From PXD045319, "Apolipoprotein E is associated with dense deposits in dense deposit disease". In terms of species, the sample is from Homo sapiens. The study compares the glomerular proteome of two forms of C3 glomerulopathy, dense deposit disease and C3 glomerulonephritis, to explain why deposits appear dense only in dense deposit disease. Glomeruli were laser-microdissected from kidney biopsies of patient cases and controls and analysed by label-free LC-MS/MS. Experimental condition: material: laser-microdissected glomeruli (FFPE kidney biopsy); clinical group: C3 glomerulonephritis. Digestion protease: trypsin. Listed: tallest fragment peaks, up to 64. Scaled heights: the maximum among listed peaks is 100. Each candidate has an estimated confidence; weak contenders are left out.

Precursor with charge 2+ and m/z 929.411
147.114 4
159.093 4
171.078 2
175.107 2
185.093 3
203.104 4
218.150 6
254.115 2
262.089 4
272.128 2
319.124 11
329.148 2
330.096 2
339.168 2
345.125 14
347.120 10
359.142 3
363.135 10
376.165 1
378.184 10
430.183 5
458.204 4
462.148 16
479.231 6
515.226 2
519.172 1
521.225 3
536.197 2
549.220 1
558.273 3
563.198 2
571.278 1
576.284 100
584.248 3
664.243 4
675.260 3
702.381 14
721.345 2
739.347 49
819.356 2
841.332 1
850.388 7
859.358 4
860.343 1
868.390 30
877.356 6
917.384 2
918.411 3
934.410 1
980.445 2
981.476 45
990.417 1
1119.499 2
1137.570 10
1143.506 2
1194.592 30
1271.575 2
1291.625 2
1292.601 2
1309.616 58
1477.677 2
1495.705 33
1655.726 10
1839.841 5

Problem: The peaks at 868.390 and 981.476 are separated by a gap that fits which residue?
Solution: Delta = 113.086; match: leucine or isoleucine (L/I) (residue mass 113.084).

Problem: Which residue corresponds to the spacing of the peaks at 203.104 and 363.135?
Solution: With a residue mass of 160.031, cysteine (C) with carbamidomethylation matches the gap of 160.031.

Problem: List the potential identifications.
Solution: TTC(cam)WDGK(fo)LEYPTC(cam)AK
Match confidence: highly likely
Alternatives: n/a

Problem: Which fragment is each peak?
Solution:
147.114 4 y1
159.093 4 imm. W
171.078 2 ?
175.107 2 a2
185.093 3 b2-H2O
203.104 4 b2
218.150 6 y2
254.115 2 ?
262.089 4 int TC(cam)
272.128 2 ?
319.124 11 int C(cam)W-CO
329.148 2 int DGK(fo)
330.096 2 ?
339.168 2 ?
345.125 14 b3-H2O
347.120 10 int C(cam)W
359.142 3 int PTC(cam)
363.135 10 b3
376.165 1 ?
378.184 10 y3
430.183 5 b7-H2O++
458.204 4 ?
462.148 16 int C(cam)WD
479.231 6 y4
515.226 2 int WDGK(fo)
519.172 1 int C(cam)WDG
521.225 3 ?
536.197 2 ?
549.220 1 b4
558.273 3 y5-H2O
563.198 2 int TC(cam)WD
571.278 1 ?
576.284 100 y5
584.248 3 ?
664.243 4 b5
675.260 3 ?
702.381 14 ?
721.345 2 y6-H2O
739.347 49 y6
819.356 2 y13-H2O++
841.332 1 ?
850.388 7 y7-H2O
859.358 4 b7-H2O
860.343 1 ?
868.390 30 y7
877.356 6 b7
917.384 2 ?
918.411 3 ?
934.410 1 ?
980.445 2 ?
981.476 45 y8
990.417 1 ?
1119.499 2 b9
1137.570 10 y9
1143.506 2 ?
1194.592 30 y10
1271.575 2 ?
1291.625 2 ?
1292.601 2 y11-NH3
1309.616 58 y11
1477.677 2 y12-H2O
1495.705 33 y12
1655.726 10 y13
1839.841 5 ?

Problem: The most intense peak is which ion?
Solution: The ion at m/z 576.284 is y5, corresponding to the last 5 residues (PTCAK), charge 1+.

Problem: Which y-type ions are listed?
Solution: y1, y2, y3, y4, y5, y6, y7, y8, y9, y10, y11, y12 and y13.